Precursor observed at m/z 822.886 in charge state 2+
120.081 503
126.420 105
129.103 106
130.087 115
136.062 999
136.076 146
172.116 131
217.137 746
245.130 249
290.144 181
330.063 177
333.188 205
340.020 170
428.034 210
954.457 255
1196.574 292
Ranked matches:
- MLGFNQDEYLTSAR, 0.90
Theoretical neutral mass: 1643.7614 Da
Share of listed intensity explained: 52%
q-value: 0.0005
Observed mass: 1643.757 Da
Fragment matches: y3 = 333.188; y8 = 954.457; y10 = 1196.574; b2 = 245.130; a2 = 217.137; imm F = 120.081; imm Y = 136.076

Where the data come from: The sample analysed here came from Klebsiella pneumoniae. Conditions of this sample: extract: phosphopeptide enrichment. The protease used was trypsin. MS/MS acquired on TripleTOF 5600.